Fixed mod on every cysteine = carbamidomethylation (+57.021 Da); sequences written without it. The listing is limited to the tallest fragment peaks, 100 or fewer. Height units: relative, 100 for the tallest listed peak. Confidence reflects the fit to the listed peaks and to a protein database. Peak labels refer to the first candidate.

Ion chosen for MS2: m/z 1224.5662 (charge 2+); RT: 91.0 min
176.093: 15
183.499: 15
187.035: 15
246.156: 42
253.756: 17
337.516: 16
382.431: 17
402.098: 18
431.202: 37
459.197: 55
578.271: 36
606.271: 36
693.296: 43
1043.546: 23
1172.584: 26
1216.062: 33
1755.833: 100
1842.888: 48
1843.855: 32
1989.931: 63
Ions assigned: y2 = 246.156, y10 = 1043.546, y11 = 1172.584, y16 = 1755.833, y18 = 1989.931, b4 = 459.197, b5 = 606.271, b6 = 693.296, a4 = 431.202, a5 = 578.271, parent-NH3^2 = 1216.062
Candidate: ASYHFSPEELDENTSPLLGDAR
Confidence: 90%
Modified residues: none
Calculated mass: 2447.1241 Da
Precursor error: -2.6 ppm
Backbone bonds with an ion: 6 of 21
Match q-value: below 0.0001
From protein: Transforming acidic coiled-coil-containing protein 1 (TACC1, O75410)
Position in protein: 262-283
Observed mass: 2447.118 Da

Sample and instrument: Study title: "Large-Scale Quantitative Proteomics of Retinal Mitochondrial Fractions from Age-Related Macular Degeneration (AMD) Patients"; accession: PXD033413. The sample originates from Homo sapiens. The sample: material: retinal pigment epithelium, organelle-enriched fraction; clinical group: early AMD (Minnesota Grading System stage 2). Cleaved with trypsin. The instrument was Orbitrap Fusion Lumos.